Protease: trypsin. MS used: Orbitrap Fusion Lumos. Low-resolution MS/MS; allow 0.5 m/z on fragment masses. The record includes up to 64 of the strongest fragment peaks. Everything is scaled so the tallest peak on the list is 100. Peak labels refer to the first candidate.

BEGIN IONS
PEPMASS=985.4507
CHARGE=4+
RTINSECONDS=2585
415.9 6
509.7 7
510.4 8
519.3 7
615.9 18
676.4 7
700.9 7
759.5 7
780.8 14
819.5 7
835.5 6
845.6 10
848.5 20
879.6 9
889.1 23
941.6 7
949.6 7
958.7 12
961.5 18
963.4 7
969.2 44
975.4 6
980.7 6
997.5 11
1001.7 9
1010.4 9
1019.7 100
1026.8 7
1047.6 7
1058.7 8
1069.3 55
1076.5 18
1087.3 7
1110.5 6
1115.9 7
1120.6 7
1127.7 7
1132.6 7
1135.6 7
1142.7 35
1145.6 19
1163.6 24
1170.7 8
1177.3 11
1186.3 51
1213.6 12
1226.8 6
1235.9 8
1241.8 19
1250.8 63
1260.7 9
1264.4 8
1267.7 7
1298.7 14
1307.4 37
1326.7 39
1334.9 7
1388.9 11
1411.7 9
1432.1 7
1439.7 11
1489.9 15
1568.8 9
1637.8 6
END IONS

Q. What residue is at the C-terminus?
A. R = arginine.

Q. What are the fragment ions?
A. y_17²⁺ (1019.7) | y_21²⁺ (1250.8) | y_18²⁺ (1069.3) | y_20²⁺ (1186.3) | y_16²⁺ (969.2) | b_11 (1326.7) | y_22²⁺ (1307.4) | y_19²⁺ (1142.7) | b_10 (1163.6) | y_15²⁺ (889.1) | b_7 (848.5) | y_21-H2O²⁺ (1241.8) | b_10-H2O (1145.6) | b_8 (961.5) | b_9 (1076.5) | y_10²⁺ (615.9) | y_25²⁺ (1489.9) | y_10-NH3 (1213.6) | b_12 (1439.7) | y_23²⁺ (1388.9) | y_20-H2O²⁺ (1177.3) | y_14²⁺ (845.6) | b_13 (1568.8) | a_12 (1411.7) | a_10 (1135.6) | y_4 (519.3) | b_6-H2O (759.5) | y_12²⁺ (700.9) | y_24²⁺ (1432.1) | b_5 (676.4)

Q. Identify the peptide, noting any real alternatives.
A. {"ERDFQTAIDSYIESFVTC[Carbamidomethyl]SEC[Carbamidomethyl]GLPDTRLETENR": "99%"}

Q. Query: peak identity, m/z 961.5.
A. The peak at m/z 961.5 is assigned to b_8, which represents the first 8 residues (ERDFQTAI), charge 1+.

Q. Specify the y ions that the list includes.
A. y4, y10, y12, y14, y15, y16, y17, y18, y19, y20, y21, y22, y23, y24 and y25.